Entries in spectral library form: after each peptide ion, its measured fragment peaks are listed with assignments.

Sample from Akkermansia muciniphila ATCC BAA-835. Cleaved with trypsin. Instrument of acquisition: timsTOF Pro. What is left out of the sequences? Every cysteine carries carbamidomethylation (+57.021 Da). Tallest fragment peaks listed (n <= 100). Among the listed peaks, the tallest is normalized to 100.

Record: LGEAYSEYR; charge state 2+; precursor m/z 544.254
182.922 1%
187.070 2% (int GE)
201.090 2%
213.088 2%
235.114 2%
255.135 2%
255.147 1%
256.152 1%
258.110 9% (int GEA)
272.172 7%
278.162 1%
300.155 15% (b3)
301.148 1%
318.110 3%
321.154 2% (y2-NH3)
325.189 3%
327.170 2%
331.151 1%
334.146 1%
338.183 27% (y2)
341.134 3%
343.192 2%
346.107 1%
362.089 1%
371.190 9% (b4)
372.137 1%
373.179 1%
376.149 3%
378.149 2%
380.148 2%
385.873 2%
386.675 2%
388.293 2%
393.173 4%
393.185 2%
395.180 2%
405.176 3%
415.160 3%
417.213 1%
419.203 3%
421.173 2% (int GEAY)
433.171 8%
434.693 1%
441.188 1%
449.211 3% (y3-H2O)
458.304 2%
459.199 2% (y7 2+)
463.217 2%
467.225 8% (y3)
471.704 1%
484.224 2%
488.249 2%
489.236 5%
495.273 2%
498.214 2%
498.231 1%
502.234 4%
506.226 2%
506.257 6%
508.203 1%
514.238 1%
521.709 2%
531.244 1%
534.244 27%
538.191 1%
554.210 2%
554.232 2%
554.254 78% (y4)
556.250 2%
586.270 1%
593.285 1%
607.279 2%
621.285 2% (b6)
621.314 1%
699.283 1%
700.272 4%
700.304 1%
706.337 2%
717.317 100% (y5)
718.290 2%
766.321 1%
770.340 5% (y6-H2O)
771.326 1% (y6-NH3)
788.328 9%
788.356 89% (y6)
816.295 3%
899.389 4% (y7-H2O)
904.359 2%
917.397 36% (y7)
918.372 3%
952.382 1%
953.376 3%
956.400 7%
956.409 11% (y8-H2O)
974.365 1%
974.420 76% (y8)
975.383 3%
978.341 1%
1086.588 6%
1087.506 22% (prec)
ID confidence: 99%

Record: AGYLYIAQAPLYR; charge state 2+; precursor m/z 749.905
197.121 2%
206.096 1%
248.111 1%
249.161 1% (int YL-CO)
265.134 1%
277.153 6% (int YL)
292.129 26% (b3)
316.164 1%
321.151 1% (y2-NH3)
334.186 2%
335.178 6%
338.180 1% (y2)
358.237 1%
360.192 2%
361.194 3%
362.243 1%
377.217 18% (a4)
387.195 2%
390.233 2%
405.212 22% (b4)
406.200 2%
407.230 2%
410.167 2%
410.230 1%
427.200 4%
434.241 2% (y3-NH3)
440.216 4% (int YLY)
445.248 1%
448.250 1%
451.263 1% (y3)
455.189 4%
461.279 2%
470.293 1%
473.275 6%
476.252 4%
478.248 1%
483.257 1%
495.262 3%
497.238 1% (int GYLY)
514.306 1%
518.224 2%
518.295 7%
518.314 1%
523.254 10%
526.232 1%
531.289 5% (y4-NH3)
535.245 1%
535.263 1%
540.279 23% (a5)
541.249 1%
546.307 1%
547.804 5% (y9 2+)
548.315 34% (y4)
549.290 2%
556.284 1%
561.341 3%
568.275 40% (b5)
572.311 1%
579.313 2%
583.255 1%
589.330 3%
594.295 1%
595.823 1% (y10-NH3 2+)
602.327 2% (y5-NH3)
604.303 1%
604.847 2%
608.330 1%
610.326 2%
611.323 2%
619.352 38% (y5)
624.343 1%
635.240 2%
636.340 2%
639.307 6%
653.360 9% (a6)
659.312 1%
681.356 17% (b6)
718.392 1%
731.387 2%
741.405 2%
747.411 40% (y6)
751.915 1%
752.393 9% (b7)
769.368 1%
776.744 2%
818.391 2%
818.448 100% (y7)
824.433 1%
838.405 1%
849.449 1%
852.457 2% (a8)
880.447 5% (b8)
914.502 2% (y8-NH3)
925.503 1%
931.534 50% (y8)
933.499 1%
1094.598 28% (y9)
1095.556 1%
1207.678 3% (y10)
1498.793 18% (prec)
ID confidence: 99%